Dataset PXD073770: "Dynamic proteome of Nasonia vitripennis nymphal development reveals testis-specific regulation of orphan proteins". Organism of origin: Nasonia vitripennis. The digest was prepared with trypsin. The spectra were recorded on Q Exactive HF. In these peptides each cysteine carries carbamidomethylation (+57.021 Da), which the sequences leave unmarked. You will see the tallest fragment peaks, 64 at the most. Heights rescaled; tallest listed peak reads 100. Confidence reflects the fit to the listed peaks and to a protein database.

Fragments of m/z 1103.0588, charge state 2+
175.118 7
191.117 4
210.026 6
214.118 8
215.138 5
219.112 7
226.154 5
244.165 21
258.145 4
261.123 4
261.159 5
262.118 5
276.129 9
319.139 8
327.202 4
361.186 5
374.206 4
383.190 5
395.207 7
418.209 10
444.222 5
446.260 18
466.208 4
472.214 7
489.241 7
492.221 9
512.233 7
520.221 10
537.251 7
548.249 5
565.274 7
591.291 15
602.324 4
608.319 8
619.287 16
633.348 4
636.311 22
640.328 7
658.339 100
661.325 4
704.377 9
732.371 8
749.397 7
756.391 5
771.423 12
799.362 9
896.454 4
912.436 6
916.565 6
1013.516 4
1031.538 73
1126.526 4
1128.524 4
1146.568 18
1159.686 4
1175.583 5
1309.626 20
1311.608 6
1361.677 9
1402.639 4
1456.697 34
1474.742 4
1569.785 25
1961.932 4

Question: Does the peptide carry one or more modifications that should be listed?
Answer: The answer is no.

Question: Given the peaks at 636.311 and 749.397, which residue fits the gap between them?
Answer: For a gap of 113.086, the match is leucine or isoleucine (L/I), with residue mass 113.084.

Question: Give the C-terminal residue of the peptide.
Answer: It is lysine (K).

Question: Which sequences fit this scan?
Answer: AFGFNVIFYDPYLPDGIEK
Probability: 0.90

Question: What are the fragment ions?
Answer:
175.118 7 unassigned
191.117 4 a2
210.026 6 unassigned
214.118 8 internal-NV
215.138 5 unassigned
219.112 7 b2
226.154 5 unassigned
244.165 21 unassigned
258.145 4 y2-18
261.123 4 internal-PY
261.159 5 internal-IF
262.118 5 internal-FN
276.129 9 unassigned
319.139 8 internal-GFN
327.202 4 internal-NVI
361.186 5 internal-FNV
374.206 4 internal-PYL
383.190 5 internal-LPDG
395.207 7 unassigned
418.209 10 internal-GFNV
444.222 5 unassigned
446.260 18 y4
466.208 4 internal-FGFN
472.214 7 unassigned
489.241 7 unassigned
492.221 9 unassigned
512.233 7 internal-PDGIE
520.221 10 b5-17
537.251 7 unassigned
548.249 5 unassigned
565.274 7 y10-17^2
591.291 15 unassigned
602.324 4 unassigned
608.319 8 a6
619.287 16 b6-17
633.348 4 unassigned
636.311 22 b6
640.328 7 y6-18
658.339 100 y6
661.325 4 unassigned
704.377 9 unassigned
732.371 8 b7-17
749.397 7 b7
756.391 5 unassigned
771.423 12 y7
799.362 9 unassigned
896.454 4 unassigned
912.436 6 unassigned
916.565 6 unassigned
1013.516 4 unassigned
1031.538 73 y9
1126.526 4 unassigned
1128.524 4 unassigned
1146.568 18 y10
1159.686 4 unassigned
1175.583 5 unassigned
1309.626 20 y11
1311.608 6 unassigned
1361.677 9 unassigned
1402.639 4 unassigned
1456.697 34 y12
1474.742 4 unassigned
1569.785 25 y13
1961.932 4 unassigned

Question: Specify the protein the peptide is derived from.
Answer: C-terminal-binding protein (A0A7M7IU58), residues 196 to 214 (not unique: other genes encoding it, 4).

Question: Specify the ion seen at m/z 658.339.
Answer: m/z 658.339 is assigned as y6, that is, the last 6 residues (PDGIEK), charge 1+.

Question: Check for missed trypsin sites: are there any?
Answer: Count: 0.